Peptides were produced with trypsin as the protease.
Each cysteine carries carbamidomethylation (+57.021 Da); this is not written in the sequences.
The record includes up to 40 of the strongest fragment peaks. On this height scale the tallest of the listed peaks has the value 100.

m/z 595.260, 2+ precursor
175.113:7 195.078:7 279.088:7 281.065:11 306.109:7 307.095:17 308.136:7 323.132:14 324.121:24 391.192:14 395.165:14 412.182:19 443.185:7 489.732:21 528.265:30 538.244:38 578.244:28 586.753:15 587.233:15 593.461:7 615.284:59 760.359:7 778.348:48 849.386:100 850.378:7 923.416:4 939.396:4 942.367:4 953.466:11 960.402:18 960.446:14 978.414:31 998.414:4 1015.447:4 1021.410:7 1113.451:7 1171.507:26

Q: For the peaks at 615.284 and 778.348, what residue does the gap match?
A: Gap of 163.064 observed, consistent with residue mass 163.063 for tyrosine (Y).

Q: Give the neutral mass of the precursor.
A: 1188.505 Da [(m/z − 1.00728) × 2].

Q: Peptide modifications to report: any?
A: No modifications to list.

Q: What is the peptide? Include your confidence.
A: NPEAYSHSER
Estimated confidence: 99%
Could also be: none close

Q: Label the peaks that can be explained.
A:
849.39 → y_7+
615.28 → y_5+
778.35 → y_6+
538.24 → y_9++
324.12 → b_3-NH3+
412.18 → b_4+
586.75 → p-NH3++
323.13 → b_3-H2O+
391.19 → y_3+
195.08 → b_2-NH3+

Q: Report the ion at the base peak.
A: m/z 849.386 = y_7+; the last 7 residues (AYSHSER), charge 1+.

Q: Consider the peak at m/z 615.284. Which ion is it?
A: The identity of the m/z 615.284 peak is y_5+: the last 5 residues (SHSER), charge 1+.

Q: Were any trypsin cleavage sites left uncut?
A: It has none.